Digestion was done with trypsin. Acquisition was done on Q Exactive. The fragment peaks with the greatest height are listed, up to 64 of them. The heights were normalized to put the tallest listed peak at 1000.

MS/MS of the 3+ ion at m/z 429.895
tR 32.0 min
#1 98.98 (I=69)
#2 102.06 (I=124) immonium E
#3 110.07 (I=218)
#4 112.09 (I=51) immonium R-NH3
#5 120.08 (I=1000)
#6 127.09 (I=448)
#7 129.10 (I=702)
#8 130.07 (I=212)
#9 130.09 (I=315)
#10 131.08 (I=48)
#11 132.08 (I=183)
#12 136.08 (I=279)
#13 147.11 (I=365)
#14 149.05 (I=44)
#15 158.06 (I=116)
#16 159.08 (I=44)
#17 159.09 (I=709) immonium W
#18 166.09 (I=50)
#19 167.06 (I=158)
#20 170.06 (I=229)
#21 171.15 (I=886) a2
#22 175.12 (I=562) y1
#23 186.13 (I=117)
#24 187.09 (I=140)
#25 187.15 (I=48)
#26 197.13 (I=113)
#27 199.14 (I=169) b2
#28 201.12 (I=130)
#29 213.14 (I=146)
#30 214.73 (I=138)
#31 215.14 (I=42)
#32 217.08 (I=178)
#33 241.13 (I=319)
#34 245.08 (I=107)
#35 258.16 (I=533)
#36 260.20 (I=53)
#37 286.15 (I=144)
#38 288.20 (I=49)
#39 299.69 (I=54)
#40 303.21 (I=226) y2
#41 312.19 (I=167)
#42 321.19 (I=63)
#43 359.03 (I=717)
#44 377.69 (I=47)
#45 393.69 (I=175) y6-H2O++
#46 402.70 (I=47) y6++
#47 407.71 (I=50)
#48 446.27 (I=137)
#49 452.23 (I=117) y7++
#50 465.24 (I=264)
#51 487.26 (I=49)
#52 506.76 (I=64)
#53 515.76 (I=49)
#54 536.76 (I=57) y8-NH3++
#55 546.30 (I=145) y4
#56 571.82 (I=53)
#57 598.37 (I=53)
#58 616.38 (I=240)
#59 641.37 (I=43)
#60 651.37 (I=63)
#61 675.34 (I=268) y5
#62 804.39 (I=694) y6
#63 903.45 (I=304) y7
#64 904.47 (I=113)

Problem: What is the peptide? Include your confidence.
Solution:
1. VVWVEENEKR (99%)

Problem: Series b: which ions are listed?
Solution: b2.